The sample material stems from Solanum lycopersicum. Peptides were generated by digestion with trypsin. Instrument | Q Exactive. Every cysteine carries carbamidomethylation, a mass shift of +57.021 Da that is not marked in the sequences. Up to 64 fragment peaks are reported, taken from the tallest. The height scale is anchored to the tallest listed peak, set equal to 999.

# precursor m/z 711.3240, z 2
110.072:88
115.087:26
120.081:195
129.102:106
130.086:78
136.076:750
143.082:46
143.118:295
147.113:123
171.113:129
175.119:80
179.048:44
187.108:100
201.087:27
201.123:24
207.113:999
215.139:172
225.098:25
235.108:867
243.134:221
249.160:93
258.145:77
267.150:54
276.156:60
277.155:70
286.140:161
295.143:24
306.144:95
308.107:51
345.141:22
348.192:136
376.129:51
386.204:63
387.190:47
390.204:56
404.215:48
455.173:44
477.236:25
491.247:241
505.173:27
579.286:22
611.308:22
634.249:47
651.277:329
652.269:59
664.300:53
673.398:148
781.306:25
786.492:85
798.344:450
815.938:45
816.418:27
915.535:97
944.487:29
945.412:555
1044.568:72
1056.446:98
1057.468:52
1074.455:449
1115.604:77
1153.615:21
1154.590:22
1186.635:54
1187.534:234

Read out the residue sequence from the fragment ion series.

Since the precursor at m/z 711.3240 has charge 2+, its neutral mass is 1420.633 Da.

We read the y series from the C-terminus, starting from water plus a proton (19.018):
y1 147.113: +128.095 = K
y2 276.156: +129.043 = E
y3 404.215: +128.059 = Q
y4 491.247: +87.032 = S
y5 651.277: +160.030 = C(+57.02)
y6 798.344: +147.067 = F
y7 945.412: +147.068 = F
y8 1074.455: +129.043 = E
y9 1187.534: +113.079 = L/I
Last y ion to MH+: 234.11 = a gap that may be A + Y, or F + S, or H + P (this step gives no order)

Reading from the N-terminal end, the b series starts at a proton (1.007):
b2 235.108: +234.101 = a gap that may be A + Y, or F + S, or H + P (this step gives no order)
b3 348.192: +113.084 = L/I
b4 477.236: +129.044 = E

Sequence with mass gaps: [gap 234.101]LEFFCSQEK. Mass does not tell L from I, so L stands for either.

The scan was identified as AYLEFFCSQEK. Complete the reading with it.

Gap 234.101 -> AY (234.100)
Calculated mass 1420.633 Da; observed 1420.633 Da.

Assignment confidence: 0.99
Annotated peaks: 120.081 [F immonium] | 129.102 [y1-18] | 130.086 [y1-17] | 136.076 [Y immonium] | 147.113 [y1] | 207.113 [a2] | 215.139 [internal LE-28] | 235.108 [b2] | 243.134 [internal LE] | 249.160 [internal YL-28] | 258.145 [y2-18] | 267.150 [internal FF-28] | 276.156 [y2] | 277.155 [internal YL] | 295.143 [internal FF] | 308.107 [internal FC] | 345.141 [internal SQE] | 348.192 [b3] | 376.129 [internal CSQ] | 386.204 [y3-18] | 387.190 [y3-17] | 390.204 [internal LEF] | 404.215 [y3] | 455.173 [internal FFC] | 477.236 [b4] | 491.247 [y4] | 505.173 [internal CSQE] | 634.249 [y5-17] | 651.277 [y5] | 798.344 [y6] | 945.412 [y7] | 1056.446 [y8-18] | 1074.455 [y8] | 1187.534 [y9]